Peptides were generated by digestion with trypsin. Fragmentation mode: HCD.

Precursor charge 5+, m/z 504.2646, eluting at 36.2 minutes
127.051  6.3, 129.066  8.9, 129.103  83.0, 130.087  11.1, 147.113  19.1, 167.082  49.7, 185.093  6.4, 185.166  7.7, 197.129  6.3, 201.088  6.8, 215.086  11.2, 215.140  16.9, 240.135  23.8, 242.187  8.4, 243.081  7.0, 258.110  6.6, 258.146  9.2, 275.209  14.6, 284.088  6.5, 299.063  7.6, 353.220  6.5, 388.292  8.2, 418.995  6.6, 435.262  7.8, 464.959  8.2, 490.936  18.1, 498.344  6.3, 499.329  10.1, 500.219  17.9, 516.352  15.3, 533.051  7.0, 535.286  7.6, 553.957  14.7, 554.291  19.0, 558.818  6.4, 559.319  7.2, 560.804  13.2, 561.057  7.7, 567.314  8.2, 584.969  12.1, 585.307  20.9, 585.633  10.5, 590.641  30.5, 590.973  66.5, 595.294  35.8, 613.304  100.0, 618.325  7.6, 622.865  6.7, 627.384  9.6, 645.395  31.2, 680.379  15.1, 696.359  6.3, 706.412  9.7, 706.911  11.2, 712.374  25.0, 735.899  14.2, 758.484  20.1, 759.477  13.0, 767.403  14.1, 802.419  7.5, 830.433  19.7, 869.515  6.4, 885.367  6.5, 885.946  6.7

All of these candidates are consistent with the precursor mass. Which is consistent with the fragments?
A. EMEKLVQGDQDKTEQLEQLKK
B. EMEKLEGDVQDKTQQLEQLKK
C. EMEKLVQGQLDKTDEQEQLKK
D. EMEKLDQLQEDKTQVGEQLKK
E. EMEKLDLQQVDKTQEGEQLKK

A, peptide EMEKLVQGDQDKTEQLEQLKK. Counting the matched b and y ions gives 11 for A, 6 for B, 7 for C, 5 for D and 5 for E.

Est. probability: 0.99
Peak annotations: y1-H2O = 129.103; y1-NH3 = 130.087; y1 = 147.113; b2-H2O = 243.081; y2 = 275.209; y3 = 388.292; y7-NH3²⁺ = 435.262; y4-H2O = 498.344; y4-NH3 = 499.329; b4-H2O = 500.219; y4 = 516.352; y14³⁺ = 553.957; y14³⁺+i = 554.291; y9²⁺ = 558.818; y9²⁺+i = 559.319; b5-H2O = 613.304; y10²⁺ = 622.865; y5-H2O = 627.384; y5 = 645.395; y11²⁺ = 680.379; b6-H2O = 712.374; y12-NH3²⁺ = 735.899; y6 = 758.484; y14²⁺ = 830.433; y7-NH3 = 869.515; y15-NH3²⁺ = 885.946